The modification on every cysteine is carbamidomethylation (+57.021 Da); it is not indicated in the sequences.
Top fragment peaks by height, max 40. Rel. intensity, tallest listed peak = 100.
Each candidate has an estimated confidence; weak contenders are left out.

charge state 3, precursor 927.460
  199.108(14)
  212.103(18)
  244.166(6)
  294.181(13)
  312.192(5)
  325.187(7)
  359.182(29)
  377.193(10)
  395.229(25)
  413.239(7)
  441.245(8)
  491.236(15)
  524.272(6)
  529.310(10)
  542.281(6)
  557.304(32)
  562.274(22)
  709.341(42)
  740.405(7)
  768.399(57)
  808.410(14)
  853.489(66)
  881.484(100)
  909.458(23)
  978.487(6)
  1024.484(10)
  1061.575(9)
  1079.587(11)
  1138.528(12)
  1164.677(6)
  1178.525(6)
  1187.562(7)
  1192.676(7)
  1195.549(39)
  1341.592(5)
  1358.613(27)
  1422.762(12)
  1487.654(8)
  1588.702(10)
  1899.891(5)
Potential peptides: {"RLESAPNIPTLTEYGNDTVFANW[+15.9949]R": 0.75}
Neutral mass: 2779.358 Da
Matched peaks:
m/z 199.108: int. PT
m/z 212.103: int. PN
m/z 294.181: int. IPT-H2O
m/z 312.192: int. IPT
m/z 325.187: int. PNI
m/z 359.182: y2-H2O
m/z 377.193: y2
m/z 413.239: int. PTLT
m/z 441.245: b8^2
m/z 491.236: y3
m/z 529.310: a5
m/z 542.281: int. PTLTE
m/z 557.304: b5
m/z 562.274: y4
m/z 709.341: y5
m/z 740.405: a7
m/z 768.399: b7
m/z 808.410: y6
m/z 853.489: a8
m/z 881.484: b8
m/z 909.458: y7
m/z 1024.484: y8
m/z 1061.575: b10-H2O
m/z 1079.587: b10
m/z 1138.528: y9
m/z 1164.677: a11
m/z 1178.525: y10-NH3
m/z 1192.676: b11
m/z 1195.549: y10
m/z 1341.592: y11-NH3
m/z 1358.613: y11
m/z 1422.762: b13
m/z 1487.654: y12
m/z 1588.702: y13
m/z 1899.891: y16

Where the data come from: Sample from Aliivibrio salmonicida LFI1238. Sample details: strain: LFI1238; medium: minimal medium with 1% beta-chitin as sole carbon source; time: mid-exponential phase. Enzymatic digestion was performed using trypsin. Precursors were fragmented using HCD; instrument: Q Exactive.